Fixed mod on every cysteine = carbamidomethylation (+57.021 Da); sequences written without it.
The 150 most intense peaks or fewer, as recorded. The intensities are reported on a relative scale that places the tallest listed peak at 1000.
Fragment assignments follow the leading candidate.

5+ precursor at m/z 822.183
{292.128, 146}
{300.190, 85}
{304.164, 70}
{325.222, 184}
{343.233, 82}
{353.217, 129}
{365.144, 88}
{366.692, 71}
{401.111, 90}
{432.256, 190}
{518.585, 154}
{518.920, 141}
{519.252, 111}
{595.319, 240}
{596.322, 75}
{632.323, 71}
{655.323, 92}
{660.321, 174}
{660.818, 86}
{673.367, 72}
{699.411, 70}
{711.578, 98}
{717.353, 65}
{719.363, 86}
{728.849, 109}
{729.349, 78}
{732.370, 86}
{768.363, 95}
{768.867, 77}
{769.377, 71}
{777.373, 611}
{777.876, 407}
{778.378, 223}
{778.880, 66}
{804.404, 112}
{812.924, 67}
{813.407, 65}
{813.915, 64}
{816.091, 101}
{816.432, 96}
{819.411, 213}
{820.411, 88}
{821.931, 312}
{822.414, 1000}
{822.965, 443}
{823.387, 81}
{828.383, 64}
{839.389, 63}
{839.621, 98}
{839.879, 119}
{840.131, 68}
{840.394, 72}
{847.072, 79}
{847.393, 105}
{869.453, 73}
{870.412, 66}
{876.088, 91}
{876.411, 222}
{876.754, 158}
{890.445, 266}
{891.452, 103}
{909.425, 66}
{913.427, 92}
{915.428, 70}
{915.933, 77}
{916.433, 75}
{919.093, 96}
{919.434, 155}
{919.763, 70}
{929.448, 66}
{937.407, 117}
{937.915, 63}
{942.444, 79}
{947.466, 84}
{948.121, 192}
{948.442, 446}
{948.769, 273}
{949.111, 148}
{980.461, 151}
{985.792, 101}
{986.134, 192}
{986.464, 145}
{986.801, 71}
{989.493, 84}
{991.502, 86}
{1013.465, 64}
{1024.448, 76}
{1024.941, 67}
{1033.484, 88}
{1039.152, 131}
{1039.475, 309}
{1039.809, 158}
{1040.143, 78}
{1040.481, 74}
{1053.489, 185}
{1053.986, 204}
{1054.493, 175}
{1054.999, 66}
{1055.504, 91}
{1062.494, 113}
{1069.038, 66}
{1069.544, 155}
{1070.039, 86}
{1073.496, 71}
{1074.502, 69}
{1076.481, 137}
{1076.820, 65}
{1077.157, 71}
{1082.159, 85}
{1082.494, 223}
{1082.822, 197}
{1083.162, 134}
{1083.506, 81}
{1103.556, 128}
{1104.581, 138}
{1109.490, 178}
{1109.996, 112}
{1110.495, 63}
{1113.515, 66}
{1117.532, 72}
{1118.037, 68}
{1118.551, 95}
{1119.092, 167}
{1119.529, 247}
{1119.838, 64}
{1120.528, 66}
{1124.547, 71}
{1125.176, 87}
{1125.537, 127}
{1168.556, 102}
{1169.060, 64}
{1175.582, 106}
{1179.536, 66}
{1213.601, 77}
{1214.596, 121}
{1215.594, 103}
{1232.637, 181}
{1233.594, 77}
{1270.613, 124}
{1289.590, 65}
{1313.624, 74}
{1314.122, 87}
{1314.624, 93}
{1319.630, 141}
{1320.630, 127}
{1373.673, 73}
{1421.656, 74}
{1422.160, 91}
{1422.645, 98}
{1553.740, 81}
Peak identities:
m/z 292.13: internal SGF
m/z 353.22: b4-H2O
m/z 365.14: internal SNY
m/z 366.69: y6 2+
m/z 432.26: y4
m/z 518.59: y14 3+
m/z 518.92: y14 3+ isotope
m/z 519.25: y14 3+ 2nd isotope
m/z 595.32: y5
m/z 596.32: y5 isotope
m/z 660.32: y12 2+
m/z 660.82: y12 2+ isotope
m/z 717.35: b7-H2O
m/z 728.85: y13 2+
m/z 729.35: y13 2+ isotope
m/z 732.37: y6
m/z 768.36: y14-H2O 2+
m/z 768.87: y14-H2O 2+ isotope
m/z 777.37: y14 2+
m/z 777.88: y14 2+ isotope
m/z 778.38: y14 2+ 2nd isotope
m/z 778.88: y14 2+ 3rd isotope
m/z 819.41: y7
m/z 820.41: y7 isotope
m/z 847.07: y22 3+
m/z 876.09: y23 3+
m/z 890.45: y8
m/z 891.45: y8 isotope
m/z 915.43: y16 2+
m/z 915.93: y16 2+ isotope
m/z 916.43: y16 2+ 2nd isotope
m/z 919.09: y24 3+
m/z 919.43: y24 3+ isotope
m/z 919.76: y24 3+ 2nd isotope
m/z 985.79: y26 3+
m/z 986.13: y26 3+ isotope
m/z 986.46: y26 3+ 2nd isotope
m/z 986.80: y26 3+ 3rd isotope
m/z 1039.15: y27 3+
m/z 1053.49: y18 2+
m/z 1053.99: y18 2+ isotope
m/z 1054.49: y18 2+ 2nd isotope
m/z 1055.00: y18 2+ 3rd isotope
m/z 1082.16: y28 3+
m/z 1082.49: y28 3+ isotope
m/z 1082.82: y28 3+ 2nd isotope
m/z 1083.16: y28 3+ 3rd isotope
m/z 1103.56: y10
m/z 1117.53: y19 2+
m/z 1118.04: y19 2+ isotope
m/z 1214.60: y11-H2O
m/z 1215.59: y11-H2O isotope
m/z 1313.62: y23 2+
m/z 1314.12: y23 2+ isotope
m/z 1314.62: y23 2+ 2nd isotope
m/z 1319.63: y12
m/z 1320.63: y12 isotope
m/z 1421.66: y25 2+
m/z 1422.16: y25 2+ isotope
m/z 1553.74: y14
Suggested sequence: LGTVSNYQECLSESGFTKFEFEPHSENVASHYGTVR
Estimated probability: 0.99
Mods: only the fixed ones
Calculated monoisotopic mass: 4105.8752 Da
Bonds covered: 19 of 35
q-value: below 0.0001

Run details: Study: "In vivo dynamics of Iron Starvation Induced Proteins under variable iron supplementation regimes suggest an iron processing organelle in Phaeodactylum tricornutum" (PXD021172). Source species: Phaeodactylum tricornutum. Sample conditions: material: cells. The protease used was trypsin. What were the spectra measured on? Q Exactive Plus.